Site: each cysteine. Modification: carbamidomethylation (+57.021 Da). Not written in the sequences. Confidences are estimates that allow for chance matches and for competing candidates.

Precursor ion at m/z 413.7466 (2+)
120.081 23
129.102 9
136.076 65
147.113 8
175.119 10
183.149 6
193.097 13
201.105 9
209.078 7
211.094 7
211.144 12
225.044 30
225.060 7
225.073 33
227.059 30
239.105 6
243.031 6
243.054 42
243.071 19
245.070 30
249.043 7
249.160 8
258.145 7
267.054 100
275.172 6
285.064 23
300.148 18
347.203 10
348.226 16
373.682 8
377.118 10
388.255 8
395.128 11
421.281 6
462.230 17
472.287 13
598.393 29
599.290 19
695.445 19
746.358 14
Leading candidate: MPPLIQK (prob. 85%)
Modified residues: none | Monoisotopic mass: 825.4782 Da | Intensity explained: 15% | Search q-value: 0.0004 | Precursor neutral mass: 825.479 Da
Peaks accounted for:
* 598.393 = y5
* 695.445 = y6
* 348.226 = y6²⁺
* 201.105 = a2
* 129.102 = y1-H2O
* 388.255 = y3
* 147.113 = y1
* 258.145 = y2-NH3
* 275.172 = y2

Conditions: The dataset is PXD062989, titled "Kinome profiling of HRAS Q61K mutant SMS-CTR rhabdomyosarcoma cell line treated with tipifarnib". Sample from Homo sapiens. Recorded for this sample: strain: SMS-CTR; material: rhabdomyosarcoma cell line; genotype: HRAS Q61K mutant; extract: multiplexed kinase inhibitor bead enrichment. Enzyme: trypsin. Instrument: Q Exactive HF, HCD.